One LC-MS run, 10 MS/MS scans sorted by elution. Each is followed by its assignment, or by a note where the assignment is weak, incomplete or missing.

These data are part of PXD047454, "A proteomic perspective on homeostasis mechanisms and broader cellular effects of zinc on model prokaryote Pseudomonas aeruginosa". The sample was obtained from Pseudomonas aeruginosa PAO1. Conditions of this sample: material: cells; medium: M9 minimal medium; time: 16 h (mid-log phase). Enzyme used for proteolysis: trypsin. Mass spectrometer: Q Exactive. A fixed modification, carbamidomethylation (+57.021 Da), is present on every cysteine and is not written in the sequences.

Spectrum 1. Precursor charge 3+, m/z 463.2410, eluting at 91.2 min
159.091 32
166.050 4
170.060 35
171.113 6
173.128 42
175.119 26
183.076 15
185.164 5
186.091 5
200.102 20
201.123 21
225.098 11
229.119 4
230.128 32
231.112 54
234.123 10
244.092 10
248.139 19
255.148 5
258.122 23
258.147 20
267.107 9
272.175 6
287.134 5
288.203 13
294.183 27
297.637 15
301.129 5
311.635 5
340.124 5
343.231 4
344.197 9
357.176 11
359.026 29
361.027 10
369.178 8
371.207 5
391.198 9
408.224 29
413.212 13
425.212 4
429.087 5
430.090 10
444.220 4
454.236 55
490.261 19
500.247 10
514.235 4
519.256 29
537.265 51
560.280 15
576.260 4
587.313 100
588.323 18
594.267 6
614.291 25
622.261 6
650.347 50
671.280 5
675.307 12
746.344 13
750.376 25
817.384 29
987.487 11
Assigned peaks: -
Top candidate: unidentified
Some peaks fit a peptide that may have been co-isolated: AQSLGIAADFHEK (3+, m/z 462.90): b2 200.102, b3 287.134, y3 413.212, y4 560.280, y5 675.307, y6 746.344, y7 817.384, y9 987.487

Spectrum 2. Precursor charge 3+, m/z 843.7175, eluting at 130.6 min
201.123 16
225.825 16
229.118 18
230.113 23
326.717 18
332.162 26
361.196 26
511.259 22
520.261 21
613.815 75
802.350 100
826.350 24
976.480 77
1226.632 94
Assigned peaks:
| m/z | ion |
|---|---|
| 802.350 | y6 |
| 361.196 | y2 |
| 230.113 | int. ASA |
| 511.259 | b11-H2O²⁺ |
| 520.261 | b11²⁺ |
Top candidate: SHTVSAQGGITCAIASADPNDDWR, probability 60%

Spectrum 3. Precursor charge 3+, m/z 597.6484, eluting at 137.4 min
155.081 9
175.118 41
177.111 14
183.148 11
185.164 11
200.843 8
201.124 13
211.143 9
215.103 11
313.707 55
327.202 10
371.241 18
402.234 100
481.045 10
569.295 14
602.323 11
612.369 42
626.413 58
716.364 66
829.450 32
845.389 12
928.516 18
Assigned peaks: -
Top candidate: unassigned

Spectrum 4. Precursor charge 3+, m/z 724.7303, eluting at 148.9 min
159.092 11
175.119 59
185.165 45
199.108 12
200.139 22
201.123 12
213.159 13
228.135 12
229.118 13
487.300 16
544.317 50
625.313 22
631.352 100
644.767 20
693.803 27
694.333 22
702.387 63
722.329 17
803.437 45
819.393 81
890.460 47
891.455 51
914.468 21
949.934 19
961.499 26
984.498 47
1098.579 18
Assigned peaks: -
Top candidate: unidentified

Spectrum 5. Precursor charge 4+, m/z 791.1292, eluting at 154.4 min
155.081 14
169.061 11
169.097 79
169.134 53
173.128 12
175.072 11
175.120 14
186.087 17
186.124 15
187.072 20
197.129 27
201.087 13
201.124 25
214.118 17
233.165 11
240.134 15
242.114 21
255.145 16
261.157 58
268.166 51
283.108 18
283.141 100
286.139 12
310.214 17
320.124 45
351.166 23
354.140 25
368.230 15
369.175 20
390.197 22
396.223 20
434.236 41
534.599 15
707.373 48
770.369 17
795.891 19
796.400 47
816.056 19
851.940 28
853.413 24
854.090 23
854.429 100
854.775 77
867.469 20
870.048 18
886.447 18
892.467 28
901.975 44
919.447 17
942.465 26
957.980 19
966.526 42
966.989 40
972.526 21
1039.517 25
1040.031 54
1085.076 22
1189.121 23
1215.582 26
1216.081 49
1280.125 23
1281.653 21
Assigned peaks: -
Top candidate: no confident match

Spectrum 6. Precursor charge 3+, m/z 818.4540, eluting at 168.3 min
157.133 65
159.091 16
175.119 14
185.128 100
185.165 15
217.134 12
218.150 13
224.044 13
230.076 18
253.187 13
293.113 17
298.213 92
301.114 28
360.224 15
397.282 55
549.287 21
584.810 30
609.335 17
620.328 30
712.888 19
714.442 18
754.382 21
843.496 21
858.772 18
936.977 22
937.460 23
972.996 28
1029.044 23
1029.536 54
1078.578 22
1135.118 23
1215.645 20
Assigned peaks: -
Top candidate: unassigned

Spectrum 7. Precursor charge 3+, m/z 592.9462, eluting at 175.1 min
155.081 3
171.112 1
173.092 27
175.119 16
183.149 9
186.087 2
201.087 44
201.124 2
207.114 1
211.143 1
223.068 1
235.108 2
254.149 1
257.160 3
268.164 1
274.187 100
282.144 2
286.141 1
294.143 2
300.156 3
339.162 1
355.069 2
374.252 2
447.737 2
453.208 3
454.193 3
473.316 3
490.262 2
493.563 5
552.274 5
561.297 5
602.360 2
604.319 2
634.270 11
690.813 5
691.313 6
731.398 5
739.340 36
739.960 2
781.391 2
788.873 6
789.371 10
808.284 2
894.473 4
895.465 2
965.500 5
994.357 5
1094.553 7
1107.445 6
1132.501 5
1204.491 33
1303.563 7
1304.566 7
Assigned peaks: -
Top candidate: no peptide assigned
Some peaks fit a peptide that may have been co-isolated: QGLGDVIEAYEEVAKR (3+, m/z 592.98): y1 175.119, b2 186.087, y3 374.252, y4 473.316, y5 602.360, y7 894.473, y8 965.500, y9 1094.553

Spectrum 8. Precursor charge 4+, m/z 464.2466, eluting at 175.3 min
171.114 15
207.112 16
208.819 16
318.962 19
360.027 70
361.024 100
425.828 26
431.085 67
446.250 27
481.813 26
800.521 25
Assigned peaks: -
Top candidate: no reliable match

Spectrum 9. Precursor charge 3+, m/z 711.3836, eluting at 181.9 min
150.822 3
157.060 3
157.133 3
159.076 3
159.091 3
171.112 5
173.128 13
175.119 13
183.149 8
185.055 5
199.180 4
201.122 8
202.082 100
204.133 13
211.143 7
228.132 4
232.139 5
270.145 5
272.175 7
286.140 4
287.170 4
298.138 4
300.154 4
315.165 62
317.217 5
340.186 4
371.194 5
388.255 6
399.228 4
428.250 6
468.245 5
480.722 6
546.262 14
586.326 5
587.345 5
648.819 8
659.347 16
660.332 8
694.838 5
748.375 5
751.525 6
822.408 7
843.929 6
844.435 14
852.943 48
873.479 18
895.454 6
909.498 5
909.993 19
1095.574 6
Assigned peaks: -
Top candidate: none found

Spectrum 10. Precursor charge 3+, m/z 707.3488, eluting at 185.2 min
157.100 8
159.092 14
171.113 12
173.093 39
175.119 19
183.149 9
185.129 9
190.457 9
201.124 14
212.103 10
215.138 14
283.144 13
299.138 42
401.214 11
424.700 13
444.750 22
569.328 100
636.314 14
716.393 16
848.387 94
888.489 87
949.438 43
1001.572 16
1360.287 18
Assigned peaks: -
Top candidate: unidentified